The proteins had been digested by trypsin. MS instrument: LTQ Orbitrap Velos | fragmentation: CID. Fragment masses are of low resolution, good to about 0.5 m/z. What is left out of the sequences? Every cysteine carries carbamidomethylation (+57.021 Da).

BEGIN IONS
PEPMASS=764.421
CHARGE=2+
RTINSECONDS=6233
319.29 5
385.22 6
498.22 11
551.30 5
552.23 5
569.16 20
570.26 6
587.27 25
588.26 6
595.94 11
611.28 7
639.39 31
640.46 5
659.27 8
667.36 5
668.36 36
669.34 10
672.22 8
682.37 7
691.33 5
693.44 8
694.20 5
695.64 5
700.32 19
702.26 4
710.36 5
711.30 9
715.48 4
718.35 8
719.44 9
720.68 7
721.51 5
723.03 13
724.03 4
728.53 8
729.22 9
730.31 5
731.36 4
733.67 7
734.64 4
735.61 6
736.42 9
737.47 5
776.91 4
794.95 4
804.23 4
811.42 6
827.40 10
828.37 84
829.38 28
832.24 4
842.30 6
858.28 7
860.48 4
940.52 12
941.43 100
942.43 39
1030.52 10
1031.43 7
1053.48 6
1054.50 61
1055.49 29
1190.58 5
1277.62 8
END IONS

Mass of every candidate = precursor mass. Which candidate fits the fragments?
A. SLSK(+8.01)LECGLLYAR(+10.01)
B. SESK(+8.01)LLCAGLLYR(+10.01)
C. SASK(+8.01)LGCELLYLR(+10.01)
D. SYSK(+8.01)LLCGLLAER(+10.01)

Answer: D
Number of matched b and y ions: 3 for A, 3 for B, 3 for C and 17 for D.

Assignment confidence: 99%
Labelled peaks:
385.22: y3
498.22: y4
569.16: b5-18
587.27: b5
588.26: b5 isotope
595.94: y10(2+)
611.28: y5
639.39: y11(2+)
668.36: y6
669.34: y6 isotope
682.37: b6-18
700.32: b6
811.42: y7-17
828.37: y7
829.38: y7 isotope
842.30: b7-18
860.48: b7
941.43: y8
942.43: y8 isotope
1030.52: b9
1031.43: b9 isotope
1054.50: y9
1055.49: y9 isotope
1190.58: y10
1277.62: y11